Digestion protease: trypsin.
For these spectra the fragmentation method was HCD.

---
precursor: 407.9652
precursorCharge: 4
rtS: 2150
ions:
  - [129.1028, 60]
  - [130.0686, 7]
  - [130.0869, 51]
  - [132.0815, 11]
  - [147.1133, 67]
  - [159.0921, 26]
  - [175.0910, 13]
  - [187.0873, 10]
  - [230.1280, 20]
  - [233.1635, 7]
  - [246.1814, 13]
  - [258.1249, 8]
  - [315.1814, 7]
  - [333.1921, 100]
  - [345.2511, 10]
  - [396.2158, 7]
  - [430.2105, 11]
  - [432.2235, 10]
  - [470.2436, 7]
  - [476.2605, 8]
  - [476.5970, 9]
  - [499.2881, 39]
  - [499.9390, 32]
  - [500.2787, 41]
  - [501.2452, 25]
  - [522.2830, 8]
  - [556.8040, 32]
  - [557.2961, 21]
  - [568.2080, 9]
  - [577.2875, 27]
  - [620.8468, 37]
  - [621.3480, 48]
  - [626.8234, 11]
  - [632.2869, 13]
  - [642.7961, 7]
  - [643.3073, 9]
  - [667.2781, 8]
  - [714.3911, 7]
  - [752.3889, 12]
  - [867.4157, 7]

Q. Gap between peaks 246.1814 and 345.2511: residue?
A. With a residue mass of 99.0684, valine (V) matches the gap of 99.0697.

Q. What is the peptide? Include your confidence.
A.
1) MAWKDVRHEMVVK, 99%

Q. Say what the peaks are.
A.
y1-H2O 129.1028
y1-NH3 130.0869
y1 147.1133
imm W 159.0921
a2 175.0910
internal AW-CO 230.1280
y2 246.1814
internal AW 258.1249
internal WK 315.1814
y8^3 333.1921
y3 345.2511
internal WKD 430.2105
y11^3 476.2605
y11^3 isotope 476.5970
y8^2 499.2881
y12^3 499.9390
internal AWKD 501.2452
internal VRHE 522.2830
y9^2 556.8040
b9^2 577.2875
y10^2 620.8468
y10^2 isotope 621.3480
b5 632.2869
b10^2 642.7961

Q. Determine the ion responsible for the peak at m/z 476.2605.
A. It is y11^3 at m/z 476.2605: the last 11 residues (WKDVRHEMVVK), charge 3+.